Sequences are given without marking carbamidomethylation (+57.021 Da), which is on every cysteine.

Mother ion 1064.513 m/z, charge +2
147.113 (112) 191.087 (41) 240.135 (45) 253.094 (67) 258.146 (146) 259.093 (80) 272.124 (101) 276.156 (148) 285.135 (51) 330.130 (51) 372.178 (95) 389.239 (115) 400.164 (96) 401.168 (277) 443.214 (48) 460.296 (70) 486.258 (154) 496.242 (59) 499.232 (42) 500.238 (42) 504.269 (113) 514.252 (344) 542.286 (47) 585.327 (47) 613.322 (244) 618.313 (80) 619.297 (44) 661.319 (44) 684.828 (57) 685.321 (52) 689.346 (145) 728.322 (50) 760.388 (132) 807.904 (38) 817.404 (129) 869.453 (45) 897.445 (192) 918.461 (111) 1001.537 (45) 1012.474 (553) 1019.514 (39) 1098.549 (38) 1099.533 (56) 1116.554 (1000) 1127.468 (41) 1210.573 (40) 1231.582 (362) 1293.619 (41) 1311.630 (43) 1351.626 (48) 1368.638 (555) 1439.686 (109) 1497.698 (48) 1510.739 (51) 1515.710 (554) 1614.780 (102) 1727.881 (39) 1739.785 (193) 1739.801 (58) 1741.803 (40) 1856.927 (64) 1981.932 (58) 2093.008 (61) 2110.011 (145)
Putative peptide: AAEELVFHDPTTGAANDIEK, probability 99%
Elemental formula: C92H142N24O34
Calculated monoisotopic mass: 2127.0120 Da
Explained intensity: 90%
Source protein: ATP-dependent zinc metalloprotease FtsH (ftsH1, A0ABY3Z1S7)
Protein positions: 493-512
Species: Streptomyces rimosus
Measured neutral mass: 2127.011 Da
Order not shown by the fragments: A1-E3
Fragment annotation: 147.11 is y1, 253.09 is HD internal, 258.15 is y2-H2O, 259.09 is EE internal, 272.12 is b3, 276.16 is y2, 285.14 is FH internal, 330.13 is AEE internal, 372.18 is EEL internal, 389.24 is y3, 400.16 is FHD internal, 401.17 is b4, 443.21 is AEEL internal, 486.26 is y4-H2O, 496.24 is b5-H2O, 499.23 is VFHD internal, 504.27 is y4, 514.25 is b5, 585.33 is a6, 613.32 is b6, 618.31 is y5, 684.83 is b13++, 689.35 is y6, 760.39 is b7, 807.90 is y15++, 817.40 is y8, 869.45 is a8, 897.45 is b8, 918.46 is y9, 1012.47 is b9, 1019.51 is y10, 1098.55 is y11-H2O, 1099.53 is y11-NH3, 1116.55 is y11, 1210.57 is b11, 1231.58 is y12, 1293.62 is b12-H2O, 1311.63 is b12, 1351.63 is y13-NH3, 1368.64 is b13, 1439.69 is b14, 1497.70 is y14-H2O, 1510.74 is b15, 1515.71 is y14, 1614.78 is y15, 1727.88 is y16, 1739.79 is b17, 1856.93 is y17, 1981.93 is b19

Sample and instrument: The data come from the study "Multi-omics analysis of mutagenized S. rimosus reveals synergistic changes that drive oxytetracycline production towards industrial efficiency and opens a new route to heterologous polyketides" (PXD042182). The material is from Streptomyces rimosus subsp. rimosus. Experimental condition: material: cells. Cleavage enzyme: trypsin. For these measurements the instrument was Q Exactive HF. These are deconvoluted peaks, so an ion of higher charge, the precursor included, can appear at its 1+ m/z.